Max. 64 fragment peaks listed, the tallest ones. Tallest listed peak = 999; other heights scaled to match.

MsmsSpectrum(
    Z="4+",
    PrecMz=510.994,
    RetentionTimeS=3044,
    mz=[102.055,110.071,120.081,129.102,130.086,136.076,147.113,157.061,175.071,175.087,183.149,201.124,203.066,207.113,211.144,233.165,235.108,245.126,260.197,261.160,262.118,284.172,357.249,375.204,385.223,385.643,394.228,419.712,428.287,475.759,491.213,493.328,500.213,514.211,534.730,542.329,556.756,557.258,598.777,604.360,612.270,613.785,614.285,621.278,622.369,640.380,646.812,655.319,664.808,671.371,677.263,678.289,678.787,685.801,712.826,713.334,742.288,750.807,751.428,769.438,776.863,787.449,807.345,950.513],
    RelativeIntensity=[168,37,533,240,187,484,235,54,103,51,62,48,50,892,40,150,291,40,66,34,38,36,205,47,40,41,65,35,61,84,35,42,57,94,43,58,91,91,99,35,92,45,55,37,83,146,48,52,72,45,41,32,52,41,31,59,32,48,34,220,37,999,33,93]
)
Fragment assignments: nothing assigned
Best candidate: no confident match
Observed mass: 2039.947 Da

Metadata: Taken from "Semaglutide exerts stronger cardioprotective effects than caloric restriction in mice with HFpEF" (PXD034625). This sample is of Mus musculus origin. Conditions of this sample: material: blood plasma. Enzyme used for proteolysis: trypsin. Fragmentation used: HCD.